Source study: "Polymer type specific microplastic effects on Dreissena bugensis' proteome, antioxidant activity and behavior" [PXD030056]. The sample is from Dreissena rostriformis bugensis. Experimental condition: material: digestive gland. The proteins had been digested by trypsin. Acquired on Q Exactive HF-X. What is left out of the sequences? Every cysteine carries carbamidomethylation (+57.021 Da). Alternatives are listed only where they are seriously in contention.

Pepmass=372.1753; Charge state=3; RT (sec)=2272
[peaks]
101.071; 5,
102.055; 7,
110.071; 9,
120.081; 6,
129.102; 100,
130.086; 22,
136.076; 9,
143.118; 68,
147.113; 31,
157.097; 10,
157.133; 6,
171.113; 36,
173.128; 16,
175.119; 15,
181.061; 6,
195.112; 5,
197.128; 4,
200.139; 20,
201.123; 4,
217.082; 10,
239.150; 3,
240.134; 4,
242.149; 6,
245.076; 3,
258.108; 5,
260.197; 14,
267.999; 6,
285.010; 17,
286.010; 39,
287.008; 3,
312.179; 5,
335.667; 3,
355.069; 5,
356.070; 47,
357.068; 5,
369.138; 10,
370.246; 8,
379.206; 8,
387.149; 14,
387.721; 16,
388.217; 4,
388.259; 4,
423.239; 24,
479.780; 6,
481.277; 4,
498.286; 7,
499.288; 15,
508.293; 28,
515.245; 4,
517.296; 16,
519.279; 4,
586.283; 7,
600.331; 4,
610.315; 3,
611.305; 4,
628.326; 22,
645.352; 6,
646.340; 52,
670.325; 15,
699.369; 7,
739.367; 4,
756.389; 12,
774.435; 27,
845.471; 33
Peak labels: 175.12 = y_1; 312.18 = y_2; 498.29 = y_4; 670.33 = y_6; 335.67 = y_6(2+); 245.08 = b_2; 217.08 = a_2; 102.06 = Imm-E; 110.07 = Imm-H
Candidates, best first:
- DESLGDSVHR: 0.90
Chemical formula: C44H71N15O19
Matched intensity: 8%
Cleavages seen: 5 of 9
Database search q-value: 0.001
Source protein: Uncharacterized protein (DPMN_135825, A0A9D4G4N0)
Measured neutral mass: 1113.504 Da